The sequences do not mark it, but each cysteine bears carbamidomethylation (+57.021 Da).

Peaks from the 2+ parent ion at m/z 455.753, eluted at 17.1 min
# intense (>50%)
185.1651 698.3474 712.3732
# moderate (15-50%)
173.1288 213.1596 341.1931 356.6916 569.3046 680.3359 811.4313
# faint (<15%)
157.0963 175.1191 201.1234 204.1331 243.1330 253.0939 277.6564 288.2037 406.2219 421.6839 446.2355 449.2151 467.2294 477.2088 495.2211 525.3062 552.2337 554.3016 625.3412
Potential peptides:
1. VIEIDHGK (almost certain, 99%)
PTMs: none | Formula: C40H67N11O13 | Theoretical neutral mass: 909.4920 Da | Share of listed intensity explained: 62% | Bonds covered: 5 of 7 | From protein: Phosphoglycerate mutase (pgmA, O67797) | Protein positions: 80-87 | Protein's organism: Aquifex aeolicus | Measured neutral mass: 909.491 Da
Assigned peaks:
204.1331  y2
341.1931  y3
569.3046  y5
698.3474  y6
811.4313  y7
406.2219  y7^2+
213.1596  b2
680.3359  y6-H2O
185.1651  a2
243.1330  int. IE
253.0939  int. DH
495.2211  int. EIDH

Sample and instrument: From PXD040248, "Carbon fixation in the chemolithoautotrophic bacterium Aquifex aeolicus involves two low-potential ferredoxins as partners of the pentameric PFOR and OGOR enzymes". The material is from Aquifex aeolicus. The digesting enzyme was trypsin. Instrument and fragmentation method: Q Exactive, HCD.